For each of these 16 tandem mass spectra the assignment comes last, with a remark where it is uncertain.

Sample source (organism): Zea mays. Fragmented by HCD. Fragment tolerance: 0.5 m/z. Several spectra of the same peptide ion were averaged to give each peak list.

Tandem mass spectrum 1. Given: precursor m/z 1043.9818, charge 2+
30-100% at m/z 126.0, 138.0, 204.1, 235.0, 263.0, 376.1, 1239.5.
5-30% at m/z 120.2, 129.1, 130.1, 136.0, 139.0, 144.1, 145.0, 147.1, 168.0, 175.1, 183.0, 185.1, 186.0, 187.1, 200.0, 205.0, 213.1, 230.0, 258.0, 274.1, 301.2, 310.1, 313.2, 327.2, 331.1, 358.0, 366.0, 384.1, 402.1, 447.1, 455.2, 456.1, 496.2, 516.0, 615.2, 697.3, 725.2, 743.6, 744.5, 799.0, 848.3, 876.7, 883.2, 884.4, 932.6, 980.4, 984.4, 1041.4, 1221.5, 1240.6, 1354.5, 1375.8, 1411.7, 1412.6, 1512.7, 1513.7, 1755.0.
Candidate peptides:
#1 DFLAQTGDPTGTGTGGDSVYK (confidence 99%)
Theoretical neutral mass: 2085.9491 Da; Order not shown by the fragments: D1-F2, P9-T10, G13-T14, G15-D17, S18-V19
Fragment matches: 1239.5 [y13], 263.0 [b2], 376.1 [b3], 235.0 [a2], 1240.6 [y13 isotope], 447.1 [b4], 1041.4 [y11], 147.1 [y1], 1512.7 [y16], 1411.7 [y15], 883.2 [y9], 725.2 [y7], 496.2 [y4], 1221.5 [y13-H2O], 310.1 [y2], 120.2 [imm(F)], 1412.6 [y15 isotope], 984.4 [y10], 1354.5 [y14], 130.1 [y1-NH3], 129.1 [y1-H2O], 358.0 [b3-H2O], 884.4 [y9 isotope], 848.3 [b8], 136.0 [imm(Y)], 1513.7 [y16 isotope]

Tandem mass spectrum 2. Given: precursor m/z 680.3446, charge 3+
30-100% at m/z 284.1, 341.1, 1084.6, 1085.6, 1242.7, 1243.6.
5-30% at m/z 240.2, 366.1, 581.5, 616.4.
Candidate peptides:
#1 AVDNGAVAVSAPEDKPWGQK (confidence 60%)
#2 something unlisted (confidence 40%)
Fragment matches: 1084.6 [y9], 1242.7 [y11], 1085.6 [y9 isotope], 1243.6 [y11 isotope]

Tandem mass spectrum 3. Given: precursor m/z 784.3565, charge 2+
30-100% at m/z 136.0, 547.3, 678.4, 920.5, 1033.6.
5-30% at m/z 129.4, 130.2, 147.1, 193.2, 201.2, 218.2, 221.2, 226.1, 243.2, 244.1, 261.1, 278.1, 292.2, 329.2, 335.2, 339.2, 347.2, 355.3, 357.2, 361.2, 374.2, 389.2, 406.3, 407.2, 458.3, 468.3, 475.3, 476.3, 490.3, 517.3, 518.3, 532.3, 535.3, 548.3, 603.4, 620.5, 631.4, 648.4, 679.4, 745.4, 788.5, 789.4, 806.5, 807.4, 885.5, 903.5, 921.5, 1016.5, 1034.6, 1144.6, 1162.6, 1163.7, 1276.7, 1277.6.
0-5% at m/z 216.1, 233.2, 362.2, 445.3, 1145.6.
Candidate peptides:
#1 AGYNELNQMAEEAK (confidence 99%)
Theoretical neutral mass: 1566.6984 Da; Order not shown by the fragments: A1-Y3
Fragment matches: 136.0 [imm(Y)], 920.5 [y8], 1033.6 [y9], 547.3 [y5], 678.4 [y6], 921.5 [y8 isotope], 1162.6 [y10], 476.3 [y4], 1034.6 [y9 isotope], 218.2 [y2], 806.5 [y7], 789.4 [y7-NH3], 329.2 [y3-H2O], 1276.7 [y11], 347.2 [y3], 147.1 [y1], 535.3 [b5], 518.3 [b5-NH3], 389.2 [b4-NH3], 1163.7 [y10 isotope], 903.5 [y8-NH3], 458.3 [y4-H2O], 1277.6 [y11 isotope], 1016.5 [y9-NH3], 631.4 [b6-NH3], 679.4 [y6 isotope], 406.3 [b4], 201.2 [y2-NH3], 548.3 [y5 isotope], 292.2 [b3], 1144.6 [y10-H2O], 788.5 [y7-H2O], 807.4 [y7 isotope], 745.4 [b7-NH3], 648.4 [b6], 130.2 [y1-NH3], 620.5 [a6]

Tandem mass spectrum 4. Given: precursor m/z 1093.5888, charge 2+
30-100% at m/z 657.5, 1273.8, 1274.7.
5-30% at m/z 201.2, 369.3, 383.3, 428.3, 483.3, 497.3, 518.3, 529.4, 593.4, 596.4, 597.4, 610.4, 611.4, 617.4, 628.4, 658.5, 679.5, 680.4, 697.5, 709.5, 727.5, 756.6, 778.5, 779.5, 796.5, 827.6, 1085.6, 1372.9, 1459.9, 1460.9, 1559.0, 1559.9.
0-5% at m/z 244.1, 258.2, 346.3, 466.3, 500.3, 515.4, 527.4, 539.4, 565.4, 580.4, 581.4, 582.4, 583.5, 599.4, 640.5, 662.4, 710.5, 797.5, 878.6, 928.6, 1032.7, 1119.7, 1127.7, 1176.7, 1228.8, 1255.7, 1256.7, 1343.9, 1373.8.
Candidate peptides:
#1 AENITVVSVPGSFEVPITAQK (confidence 99%)
Theoretical neutral mass: 2185.1630 Da; Order not shown by the fragments: A1-E2, N3-I4, F13-E14, P16-T18, A19-K21
Fragment matches: 1273.8 [y12], 657.5 [y6], 1274.7 [y12 isotope], 610.4 [b6-H2O], 1459.9 [y14], 658.5 [y6 isotope], 1559.0 [y15], 756.6 [y7], 628.4 [b6], 201.2 [b2], 529.4 [b5], 1372.9 [y13], 1460.9 [y14 isotope], 428.3 [b4], 709.5 [b7-H2O], 796.5 [b8-H2O], 1559.9 [y15 isotope], 727.5 [b7], 346.3 [y3], 1255.7 [y12-H2O], 1176.7 [y11], 1032.7 [y9], 640.5 [y6-NH3], 1373.8 [y13 isotope], 258.2 [y2-NH3], 1119.7 [y10]

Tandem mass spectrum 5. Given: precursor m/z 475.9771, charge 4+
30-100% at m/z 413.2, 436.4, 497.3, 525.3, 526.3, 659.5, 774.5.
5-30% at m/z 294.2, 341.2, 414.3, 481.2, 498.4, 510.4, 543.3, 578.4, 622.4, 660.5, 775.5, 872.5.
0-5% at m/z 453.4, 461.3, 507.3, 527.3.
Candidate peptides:
#1 EYHLPAGDFPDVEHFK (confidence 90%)
Theoretical neutral mass: 1899.8792 Da; Order not shown by the fragments: E1-L4, P5-F9, V12-H14, F15-K16
Fragment matches: 525.3 [b4-H2O], 436.4 [y7++], 774.5 [y6], 659.5 [y5], 526.3 [b4-H2O isotope], 413.2 [y3-H2O], 543.3 [b4], 294.2 [y2], 775.5 [y6 isotope], 660.5 [y5 isotope]

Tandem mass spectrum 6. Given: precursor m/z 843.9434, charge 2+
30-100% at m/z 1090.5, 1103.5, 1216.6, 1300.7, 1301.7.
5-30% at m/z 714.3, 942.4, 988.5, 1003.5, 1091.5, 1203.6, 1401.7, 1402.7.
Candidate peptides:
#1 DAVTPLSESEAIDLVK (confidence 90%)
Theoretical neutral mass: 1685.8723 Da; Order not shown by the fragments: D1-V3, E8-K16
Fragment matches: 1300.7 [y12], 1301.7 [y12 isotope], 1090.5 [y10], 1091.5 [y10 isotope], 1401.7 [y13], 1203.6 [y11], 1003.5 [y9], 1402.7 [y13 isotope]

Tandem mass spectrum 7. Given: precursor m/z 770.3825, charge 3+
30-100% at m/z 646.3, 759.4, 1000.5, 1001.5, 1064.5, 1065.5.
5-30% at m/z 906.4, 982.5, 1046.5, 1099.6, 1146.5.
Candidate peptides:
#1 AVAAISAGNDEFVGTM(+15.99)IAEAIDK (confidence 60%)
#2 something unlisted (confidence 40%)
Fragment matches: 1064.5 [y10], 646.3 [y6], 1065.5 [y10 isotope], 759.4 [y7], 1046.5 [y10-H2O], 906.4 [y8], 982.5 [b11-NH3], 1146.5 [b12]

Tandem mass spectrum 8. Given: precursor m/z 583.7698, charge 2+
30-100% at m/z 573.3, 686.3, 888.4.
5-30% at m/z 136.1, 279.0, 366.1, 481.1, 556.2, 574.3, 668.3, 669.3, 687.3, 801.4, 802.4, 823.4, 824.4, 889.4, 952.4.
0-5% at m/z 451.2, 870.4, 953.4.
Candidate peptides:
#1 DYSDLPETAR (confidence 90%)
Theoretical neutral mass: 1165.5251 Da; Order not shown by the fragments: D1-Y2, P6-R10
Fragment matches: 573.3 [y5], 888.4 [y8], 686.3 [y6], 136.1 [imm(Y)], 574.3 [y5 isotope], 889.4 [y8 isotope], 279.0 [b2], 801.4 [y7], 687.3 [y6 isotope], 802.4 [y7 isotope], 556.2 [y5-NH3], 669.3 [y6-NH3], 366.1 [b3], 481.1 [b4], 668.3 [y6-H2O], 870.4 [y8-H2O]

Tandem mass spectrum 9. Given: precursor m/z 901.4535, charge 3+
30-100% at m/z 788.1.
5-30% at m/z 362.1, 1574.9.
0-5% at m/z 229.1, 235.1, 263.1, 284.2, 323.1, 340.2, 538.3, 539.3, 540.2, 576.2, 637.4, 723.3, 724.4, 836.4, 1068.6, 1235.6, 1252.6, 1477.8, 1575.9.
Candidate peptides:
#1 DVFVDFIYEPPQQGSEDVVHLLR (confidence 90%)
Theoretical neutral mass: 2701.3388 Da; Order not shown by the fragments: D1-F3, V4-D5, Y8-E9, P11-Q12, Q13-V18, H20-R23
Fragment matches: 788.1 [y14++], 362.1 [b3], 1574.9 [y14], 538.3 [y4], 723.3 [b6], 1575.9 [y14 isotope], 637.4 [y5], 1252.6 [y11], 1477.8 [y13], 576.2 [b5], 836.4 [b7], 724.4 [b6 isotope]

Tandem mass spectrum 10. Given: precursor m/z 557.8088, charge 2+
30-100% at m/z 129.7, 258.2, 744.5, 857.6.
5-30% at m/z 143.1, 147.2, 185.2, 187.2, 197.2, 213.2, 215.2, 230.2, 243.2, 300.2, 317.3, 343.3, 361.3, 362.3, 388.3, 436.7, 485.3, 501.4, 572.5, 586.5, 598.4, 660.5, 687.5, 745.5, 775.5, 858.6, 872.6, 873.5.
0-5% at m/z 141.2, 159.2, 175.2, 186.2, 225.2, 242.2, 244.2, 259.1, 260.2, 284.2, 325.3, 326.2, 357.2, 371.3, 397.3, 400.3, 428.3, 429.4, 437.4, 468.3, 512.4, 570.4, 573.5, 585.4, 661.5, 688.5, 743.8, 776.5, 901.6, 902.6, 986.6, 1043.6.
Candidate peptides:
#1 AGELGDALAGLK (confidence 99%)
Theoretical neutral mass: 1113.6030 Da; Order not shown by the fragments: none
Fragment matches: 744.5 [y8], 258.2 [b3], 857.6 [y9], 745.5 [y8 isotope], 572.5 [y6], 388.3 [y4], 687.5 [y7], 317.3 [y3], 858.6 [y9 isotope], 501.4 [y5], 147.2 [y1], 243.2 [y2-NH3], 300.2 [y3-NH3], 230.2 [a3], 343.3 [a4], 428.3 [b5], 573.5 [y6 isotope], 1043.6 [y11], 688.5 [y7 isotope], 371.3 [b4], 242.2 [y2-H2O], 260.2 [y2], 986.6 [y10], 400.3 [a5]

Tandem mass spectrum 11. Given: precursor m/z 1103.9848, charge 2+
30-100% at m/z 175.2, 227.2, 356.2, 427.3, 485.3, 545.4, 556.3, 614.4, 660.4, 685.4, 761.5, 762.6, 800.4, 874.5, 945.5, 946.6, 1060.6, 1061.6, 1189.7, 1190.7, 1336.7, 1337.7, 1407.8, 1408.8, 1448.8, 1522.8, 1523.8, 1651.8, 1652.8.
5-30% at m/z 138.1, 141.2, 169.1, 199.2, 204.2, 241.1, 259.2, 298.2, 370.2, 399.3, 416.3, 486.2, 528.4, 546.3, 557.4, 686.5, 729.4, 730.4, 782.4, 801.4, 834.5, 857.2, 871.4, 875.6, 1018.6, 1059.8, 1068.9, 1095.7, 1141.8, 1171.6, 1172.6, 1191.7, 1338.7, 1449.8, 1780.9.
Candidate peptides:
#1 APEEEEDAFEDALTDEQLR (confidence 99%)
Theoretical neutral mass: 2205.9550 Da; Order not shown by the fragments: A1-P2, Q17-L18
Fragment matches: 945.5 [y8], 1336.7 [y11], 1189.7 [y10], 1060.6 [y9], 761.5 [y6], 545.4 [y4], 1190.7 [y10 isotope], 1407.8 [y12], 1337.7 [y11 isotope], 1522.8 [y13], 800.4 [b7], 874.5 [y7], 1408.8 [y12 isotope], 1061.6 [y9 isotope], 1523.8 [y13 isotope], 946.6 [y8 isotope], 1651.8 [y14], 660.4 [y5], 556.3 [b5], 427.3 [b4], 685.4 [b6], 175.2 [y1], 1652.8 [y14 isotope], 762.6 [y6 isotope], 298.2 [b3], 875.6 [y7 isotope], 416.3 [y3], 141.2 [a2], 546.3 [y4 isotope], 1780.9 [y15], 782.4 [b7-H2O], 801.4 [b7 isotope], 169.1 [b2], 528.4 [y4-NH3 or a5], 1171.6 [y10-H2O], 399.3 [a4 or y3-NH3], 1018.6 [b9], 871.4 [b8], 557.4 [b5 isotope], 686.5 [b6 isotope]

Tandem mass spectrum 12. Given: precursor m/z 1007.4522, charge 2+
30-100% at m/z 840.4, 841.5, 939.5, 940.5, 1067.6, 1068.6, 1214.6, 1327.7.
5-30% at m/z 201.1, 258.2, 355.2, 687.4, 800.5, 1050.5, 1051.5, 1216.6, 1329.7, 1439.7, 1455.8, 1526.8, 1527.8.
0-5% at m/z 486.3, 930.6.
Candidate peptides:
#1 DADGEAQLFQVYQC(+57.02)VDR (confidence 90%)
Theoretical neutral mass: 2012.8898 Da; Order not shown by the fragments: D1-E5, Y12-R17
Fragment matches: 1214.6 [y9], 840.4 [y6], 1067.6 [y8], 1327.7 [y10], 939.5 [y7], 1068.6 [y8 isotope], 841.5 [y6 isotope], 940.5 [y7 isotope], 1455.8 [y11], 1526.8 [y12], 1527.8 [y12 isotope], 800.5 [b8], 687.4 [b7], 1050.5 [y8-NH3], 1051.5 [y8-NH3 isotope], 930.6 [b9-NH3]

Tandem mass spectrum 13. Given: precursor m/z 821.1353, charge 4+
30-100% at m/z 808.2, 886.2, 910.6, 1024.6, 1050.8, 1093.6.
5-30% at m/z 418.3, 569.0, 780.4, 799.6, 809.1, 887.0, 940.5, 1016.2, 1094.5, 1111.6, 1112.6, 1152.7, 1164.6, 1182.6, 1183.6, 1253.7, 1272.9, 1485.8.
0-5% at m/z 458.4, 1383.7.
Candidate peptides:
#1 DVVSSHLDGGGSAAEEGVEDAFELLHEINER (confidence 90%)
Theoretical neutral mass: 3280.5120 Da; Order not shown by the fragments: D1-L7, D8-G11, G17-V18, D20-F22, E23-L24, L25-I28, N29-R31
Fragment matches: 886.2 [y15++], 808.2 [y13++], 910.6 [y7], 1093.6 [b12-H2O], 1024.6 [b11], 1050.8 [y18++], 1152.7 [y9], 1111.6 [b12], 1182.6 [b13], 1164.6 [b13-H2O], 1253.7 [b14], 1094.5 [b12-H2O isotope], 418.3 [y3], 780.4 [y6-NH3], 1112.6 [b12 isotope], 1183.6 [b13 isotope], 1485.8 [y12], 1272.9 [y24++]

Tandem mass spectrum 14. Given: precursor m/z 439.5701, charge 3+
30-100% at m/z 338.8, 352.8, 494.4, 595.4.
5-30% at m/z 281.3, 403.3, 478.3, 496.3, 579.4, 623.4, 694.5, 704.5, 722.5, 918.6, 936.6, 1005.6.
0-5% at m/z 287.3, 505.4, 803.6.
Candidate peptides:
#1 DRLHTVVDSFK (confidence 90%)
Theoretical neutral mass: 1315.6884 Da; Order not shown by the fragments: D1-T5, S9-K11
Fragment matches: 338.8 [y6-H2O++], 595.4 [y5], 352.8 [b6-H2O++], 494.4 [a4], 496.3 [y4], 694.5 [y6], 623.4 [b5], 722.5 [b6], 936.6 [b8], 1005.6 [b9-H2O], 918.6 [b8-H2O], 478.3 [y4-H2O], 704.5 [b6-H2O], 505.4 [b4-NH3], 803.6 [b7-H2O]

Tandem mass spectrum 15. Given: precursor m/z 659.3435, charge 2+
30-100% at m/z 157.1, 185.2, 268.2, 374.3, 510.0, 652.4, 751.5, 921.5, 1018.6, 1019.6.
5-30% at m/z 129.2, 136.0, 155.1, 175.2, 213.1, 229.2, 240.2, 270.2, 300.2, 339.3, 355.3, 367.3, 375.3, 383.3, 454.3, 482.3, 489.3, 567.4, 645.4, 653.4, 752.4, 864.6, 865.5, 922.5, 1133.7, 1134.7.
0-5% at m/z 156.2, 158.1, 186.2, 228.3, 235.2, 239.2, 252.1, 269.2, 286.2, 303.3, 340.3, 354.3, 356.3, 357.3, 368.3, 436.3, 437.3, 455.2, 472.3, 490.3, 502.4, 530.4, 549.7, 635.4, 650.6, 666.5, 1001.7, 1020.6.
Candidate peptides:
#1 ALDPGLVYDAGAR (confidence 99%)
Theoretical neutral mass: 1316.6725 Da; Order not shown by the fragments: A1-L2, G11-A12
Fragment matches: 751.5 [y7], 652.4 [y6], 1018.6 [y10], 510.0 [y10++], 374.3 [y4], 921.5 [y9], 157.1 [a2], 185.2 [b2], 1019.6 [y10 isotope], 864.6 [y8], 752.4 [y7 isotope], 489.3 [y5], 653.4 [y6 isotope], 1133.7 [y11], 300.2 [b3], 922.5 [y9 isotope], 367.3 [y7-H2O++], 567.4 [b6], 865.5 [y8 isotope], 454.3 [b5], 229.2 [y2-NH3], 175.2 [y1], 375.3 [y4 isotope], 1134.7 [y11 isotope], 303.3 [y3], 666.5 [b7], 436.3 [b5-H2O], 490.3 [y5 isotope], 357.3 [y4-NH3], 228.3 [y2-H2O], 1001.7 [y10-NH3], 635.4 [y6-NH3], 650.6 [precursor-H2O++], 286.2 [y3-NH3], 472.3 [y5-NH3], 455.2 [b5 isotope]

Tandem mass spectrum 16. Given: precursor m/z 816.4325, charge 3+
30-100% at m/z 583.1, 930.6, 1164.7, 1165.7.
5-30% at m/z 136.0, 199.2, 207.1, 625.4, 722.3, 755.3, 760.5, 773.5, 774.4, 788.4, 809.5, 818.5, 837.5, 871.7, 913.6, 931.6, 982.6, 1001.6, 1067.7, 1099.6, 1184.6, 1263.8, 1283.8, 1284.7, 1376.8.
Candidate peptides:
#1 ALVYSGDHDLLVPHLGTQAWVR (confidence 90%)
Theoretical neutral mass: 2446.2757 Da; Order not shown by the fragments: A1-L2, Y4-D7, H8-L10, L15-G16, T17-R22
Fragment matches: 1164.7 [y10], 930.6 [y8], 1165.7 [y10 isotope], 583.1 [y10++], 136.0 [imm(Y)], 1283.8 [b12], 722.3 [y19+++], 931.6 [y8 isotope], 1184.6 [b11], 755.3 [y20+++], 1263.8 [y11], 1067.7 [y9], 1284.7 [b12 isotope], 760.5 [y6], 871.7 [y15++], 1376.8 [y12], 913.6 [y8-NH3]